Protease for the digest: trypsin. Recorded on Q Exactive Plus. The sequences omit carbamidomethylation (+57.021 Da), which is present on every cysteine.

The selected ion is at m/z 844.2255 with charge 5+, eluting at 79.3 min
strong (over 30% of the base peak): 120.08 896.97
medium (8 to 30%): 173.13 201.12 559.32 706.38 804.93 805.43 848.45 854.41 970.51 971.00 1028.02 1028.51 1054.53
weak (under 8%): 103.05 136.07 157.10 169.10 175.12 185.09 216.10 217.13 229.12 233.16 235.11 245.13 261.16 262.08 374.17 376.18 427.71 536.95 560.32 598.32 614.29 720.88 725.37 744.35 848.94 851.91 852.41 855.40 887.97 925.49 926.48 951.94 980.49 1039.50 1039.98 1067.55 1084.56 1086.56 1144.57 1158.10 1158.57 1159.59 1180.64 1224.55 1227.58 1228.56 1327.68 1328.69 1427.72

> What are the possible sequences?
{"LSPGDRIWEPFELM(ox)NTFLDFPSPALFLSHHFPSLSR": "firm"}

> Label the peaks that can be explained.
120.08,imm. F
157.10,internal SP-CO
169.10,internal PA
173.13,a2
175.12,y1
185.09,internal SP
201.12,b2
216.10,internal NT
229.12,internal LD
245.13,y2-NH3
262.08,internal M(ox)N
374.17,internal EPF
376.18,internal FLD
536.95,y14+++
559.32,y5
598.32,y16+++
706.38,y6
720.88,y12++
725.37,internal PGDRIW
804.93,y14++
805.43,y14++ 13C
848.45,y15++
887.97,y16-H2O++
896.97,y16++
925.49,b8
951.94,b16++
970.51,y17++
980.49,y8
1028.02,y18++
1028.51,y18++ 13C
1054.53,b9
1067.55,y9
1084.56,y19++
1158.10,y20++
1180.64,y10
1327.68,y11
1328.69,y11 13C
1427.72,b12

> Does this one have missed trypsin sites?
Yes: after R6 (1 in all).

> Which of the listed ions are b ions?
b2, b8, b9, b12 and b16.